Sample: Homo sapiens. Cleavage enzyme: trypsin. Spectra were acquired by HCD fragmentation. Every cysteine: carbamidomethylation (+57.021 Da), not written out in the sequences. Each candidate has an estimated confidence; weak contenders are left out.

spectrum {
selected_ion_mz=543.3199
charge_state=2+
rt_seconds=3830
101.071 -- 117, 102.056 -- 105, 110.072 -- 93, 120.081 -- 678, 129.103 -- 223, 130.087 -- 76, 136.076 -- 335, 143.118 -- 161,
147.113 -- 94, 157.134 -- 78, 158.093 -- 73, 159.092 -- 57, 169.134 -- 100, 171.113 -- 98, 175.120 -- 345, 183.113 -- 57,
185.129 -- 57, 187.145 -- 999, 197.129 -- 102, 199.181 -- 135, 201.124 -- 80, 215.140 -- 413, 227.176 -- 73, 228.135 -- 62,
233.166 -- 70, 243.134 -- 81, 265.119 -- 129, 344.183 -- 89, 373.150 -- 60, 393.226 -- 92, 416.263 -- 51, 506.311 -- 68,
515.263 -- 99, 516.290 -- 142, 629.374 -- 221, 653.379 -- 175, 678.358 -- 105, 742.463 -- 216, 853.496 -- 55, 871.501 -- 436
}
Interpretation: TLELLNNIR
Conf.: 99%
Formula: C47H84N14O15 | Calculated monoisotopic mass: 1084.6241 Da | Mass error: +1.1 ppm | Explained intensity: 53% | Cleavages seen: 5 of 8 | Species: Homo sapiens | Measured neutral mass: 1084.625 Da | Order taken from the database: T1-L2, N6-I8
Interpreted peaks: a2 = 187.145 | y7 = 871.501 | b2 = 215.140 | y1 = 175.120 | y5 = 629.374 | y6 = 742.463 | y4 = 516.290 | internal-LL-CO = 199.181 | imm E = 102.056 | b2-H2O = 197.129 | b3 = 344.183 | internal-LE = 243.134 | internal-LL = 227.176 | y1-NH3 = 158.093 | internal-LN = 228.135 | y7-H2O = 853.496